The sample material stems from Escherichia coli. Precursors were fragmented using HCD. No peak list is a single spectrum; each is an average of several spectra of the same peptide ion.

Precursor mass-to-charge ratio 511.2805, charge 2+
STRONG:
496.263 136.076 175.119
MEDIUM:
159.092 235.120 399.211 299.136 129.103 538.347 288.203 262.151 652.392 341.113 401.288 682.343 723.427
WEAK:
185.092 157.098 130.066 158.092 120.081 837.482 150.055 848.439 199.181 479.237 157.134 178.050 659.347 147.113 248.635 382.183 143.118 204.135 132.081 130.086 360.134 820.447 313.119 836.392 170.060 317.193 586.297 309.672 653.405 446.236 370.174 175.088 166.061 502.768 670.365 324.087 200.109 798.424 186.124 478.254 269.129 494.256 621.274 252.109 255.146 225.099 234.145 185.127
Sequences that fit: {"(fo)-GVNANHIIR": "firm"}
PTMs: formylation on the N-terminus
Source protein: Glycerol kinase (glpK, P0A6F3)
Taxon: Escherichia coli
Order taken from the database: G1-V2
Peak identities: 175.119 y1, 288.203 y2, 401.288 y3, 538.347 y4, 652.392 y5, 723.427 y6, 185.092 b2, 299.136 b3, 370.174 b4, 621.274 b6, 158.092 y1-NH3, 820.447 y7-NH3, 157.098 a2, 502.768 precursor-NH3++, 653.405 y5 iso1